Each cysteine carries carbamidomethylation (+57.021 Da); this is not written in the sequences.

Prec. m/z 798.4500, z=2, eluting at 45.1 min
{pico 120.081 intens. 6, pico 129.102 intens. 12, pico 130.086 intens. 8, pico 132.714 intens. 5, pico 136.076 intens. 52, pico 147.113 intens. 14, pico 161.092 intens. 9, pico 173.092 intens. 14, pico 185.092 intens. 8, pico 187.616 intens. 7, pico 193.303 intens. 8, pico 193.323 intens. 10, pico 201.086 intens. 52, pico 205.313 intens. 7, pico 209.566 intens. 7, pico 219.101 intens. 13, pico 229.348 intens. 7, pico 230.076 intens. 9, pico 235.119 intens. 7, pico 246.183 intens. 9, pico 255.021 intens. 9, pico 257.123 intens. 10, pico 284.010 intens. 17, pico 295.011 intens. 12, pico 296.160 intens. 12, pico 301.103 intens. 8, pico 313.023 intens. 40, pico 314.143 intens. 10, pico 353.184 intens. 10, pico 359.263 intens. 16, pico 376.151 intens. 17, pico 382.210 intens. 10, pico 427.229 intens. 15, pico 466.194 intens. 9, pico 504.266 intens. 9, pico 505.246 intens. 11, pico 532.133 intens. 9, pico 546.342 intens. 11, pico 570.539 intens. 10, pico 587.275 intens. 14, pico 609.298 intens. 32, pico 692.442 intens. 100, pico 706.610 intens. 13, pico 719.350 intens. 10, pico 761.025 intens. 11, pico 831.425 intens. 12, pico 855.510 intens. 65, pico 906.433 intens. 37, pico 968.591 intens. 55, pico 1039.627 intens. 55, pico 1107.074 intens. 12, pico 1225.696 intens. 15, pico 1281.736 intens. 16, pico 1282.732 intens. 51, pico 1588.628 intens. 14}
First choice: EALGGQALYPHVLVK with an M+1 precursor (good, 90%)
Modified residues: none
Monoisotopic mass: 1593.8879 Da
Explained intensity: 60%
Bond coverage: 9 of 14
From protein: Heterogeneous nuclear ribonucleoprotein U-like protein 1 (HNRNPUL1, Q9BUJ2)
Protein positions: 361-375
Taxon: Homo sapiens
Order not fixed by the main ion series: E1-A2, G4-Q6, P10-V12
What each peak is:
| m/z | ion |
|---|---|
| 129.102 | y_1-H2O+ |
| 130.086 | y_1-NH3+ |
| 136.076 | Y immonium |
| 147.113 | y_1+ |
| 173.092 | a_2+ |
| 201.086 | b_2+ |
| 235.119 | PH internal |
| 246.183 | y_2+ |
| 257.123 | GQA internal |
| 296.160 | b_3-H2O+ |
| 314.143 | GGQA internal |
| 353.184 | b_4-H2O+ |
| 359.263 | y_3+ |
| 546.342 | PHVLV internal |
| 609.298 | b_7-H2O+ |
| 692.442 | y_6+ |
| 855.510 | y_7+ |
| 968.591 | y_8+ |
| 1039.627 | y_9+ |
| 1281.736 | y_12+ |
| 1282.732 | y_12+ iso1 |

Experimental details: Material from Homo sapiens was analysed. Protein cleavage by trypsin. Fragmentation was carried out by HCD.